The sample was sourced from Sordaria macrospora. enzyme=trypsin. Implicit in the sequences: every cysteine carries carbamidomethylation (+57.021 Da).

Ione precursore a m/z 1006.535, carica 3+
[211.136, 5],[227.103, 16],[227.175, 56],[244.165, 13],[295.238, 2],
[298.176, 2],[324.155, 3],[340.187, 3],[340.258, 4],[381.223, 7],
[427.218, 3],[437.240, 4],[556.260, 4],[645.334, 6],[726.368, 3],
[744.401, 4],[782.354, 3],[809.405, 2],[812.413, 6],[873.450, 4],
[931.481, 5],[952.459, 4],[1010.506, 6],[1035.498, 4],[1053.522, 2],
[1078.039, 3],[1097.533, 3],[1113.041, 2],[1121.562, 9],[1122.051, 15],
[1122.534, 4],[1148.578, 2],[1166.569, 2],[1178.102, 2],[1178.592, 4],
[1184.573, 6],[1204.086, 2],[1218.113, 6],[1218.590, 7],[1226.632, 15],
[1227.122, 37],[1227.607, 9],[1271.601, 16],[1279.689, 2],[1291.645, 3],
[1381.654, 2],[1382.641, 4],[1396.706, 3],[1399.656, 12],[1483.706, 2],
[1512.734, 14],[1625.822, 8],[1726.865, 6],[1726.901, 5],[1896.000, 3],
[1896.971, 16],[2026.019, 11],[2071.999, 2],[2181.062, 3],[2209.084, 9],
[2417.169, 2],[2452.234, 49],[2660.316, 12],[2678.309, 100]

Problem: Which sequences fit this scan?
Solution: ILIPEPLSEEGLTLLQSSSHEVTYHPK (confidence 99%)

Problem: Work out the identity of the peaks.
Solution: 2678.31 y24 | 227.18 b2 | 2452.23 y22 | 227.10 int. PE | 1271.60 y11 | 1896.97 y17 | 1226.63 y22++ | 1512.73 y13 | 244.17 y2 | 1399.66 y12 | 2660.32 y24-H2O | 2026.02 y18 | 1121.56 y20++ | 1625.82 y14 | 381.22 y3 | 1184.57 y10 | 1726.87 y15 | 1010.51 y8 | 645.33 y5 | 1218.11 y22-NH3++ | 1382.64 y12-NH3 | 437.24 int. IPEP | 340.26 b3 | 744.40 y6 | 873.45 y7 | 556.26 int. PLSEE | 340.19 int. IPE | 324.16 int. PEP | 427.22 int. EPLS | 1097.53 y9 | 1078.04 y19++ | 298.18 int. PLS | 1166.57 y10-H2O | 1381.65 y12-H2O | 1113.04 y20-NH3++ | 1178.10 y21++

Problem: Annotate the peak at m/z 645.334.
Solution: Identity of m/z 645.334: y5 - the last 5 residues (TYHPK), charge 1+.

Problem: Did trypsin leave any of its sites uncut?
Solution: No, none.

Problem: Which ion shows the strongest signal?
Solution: Identity of m/z 2678.309: y24 - the last 24 residues (PEPLSEEGLTLLQSSSHEVTYHPK), charge 1+.